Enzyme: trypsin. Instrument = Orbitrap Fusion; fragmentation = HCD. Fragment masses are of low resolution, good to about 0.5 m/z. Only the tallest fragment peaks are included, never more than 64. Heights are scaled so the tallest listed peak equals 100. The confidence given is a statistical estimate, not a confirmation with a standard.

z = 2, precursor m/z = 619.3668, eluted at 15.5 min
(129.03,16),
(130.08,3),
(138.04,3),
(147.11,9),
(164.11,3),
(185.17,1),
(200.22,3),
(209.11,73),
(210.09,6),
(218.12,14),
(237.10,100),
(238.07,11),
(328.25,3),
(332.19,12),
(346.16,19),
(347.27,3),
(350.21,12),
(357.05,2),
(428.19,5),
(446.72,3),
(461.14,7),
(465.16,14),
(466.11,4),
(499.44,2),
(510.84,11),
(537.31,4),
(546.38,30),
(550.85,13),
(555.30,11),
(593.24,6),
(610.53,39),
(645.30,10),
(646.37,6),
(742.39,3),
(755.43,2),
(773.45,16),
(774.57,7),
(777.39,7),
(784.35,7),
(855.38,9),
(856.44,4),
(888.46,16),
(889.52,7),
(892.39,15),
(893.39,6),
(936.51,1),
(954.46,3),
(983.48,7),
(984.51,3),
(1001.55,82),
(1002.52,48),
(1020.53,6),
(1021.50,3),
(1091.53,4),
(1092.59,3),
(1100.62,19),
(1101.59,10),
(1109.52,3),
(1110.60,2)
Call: HVIDKAIDKAK [99%]
Molecular formula: C55H96N16O16; Precursor error: +0.0 ppm; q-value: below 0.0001; Observed mass: 1236.719 Da
Fragment matches: 147.11 y1+, 218.12 y2+, 346.16 y3+, 461.14 y4+, 645.30 y6+, 773.45 y7+, 888.46 y8+, 1001.55 y9+, 1100.62 y10+, 550.85 y10++, 237.10 b2+, 350.21 b3+, 465.16 b4+, 593.24 b5+, 777.39 b7+, 892.39 b8+, 446.72 b8++, 1020.53 b9+, 510.84 b9++, 1091.53 b10+, 546.38 b10++, 129.03 y1-H2O+, 328.25 y3-H2O+, 755.43 y7-H2O+, 983.48 y9-H2O+, 332.19 b3-H2O+, 209.11 a2+, 610.53 precursor-H2O++, 466.11 b4+ isotope, 774.57 y7+ isotope, 889.52 y8+ isotope, 893.39 b8+ isotope, 1002.52 y9+ isotope, 1021.50 b9+ isotope, 1092.59 b10+ isotope, 1101.59 y10+ isotope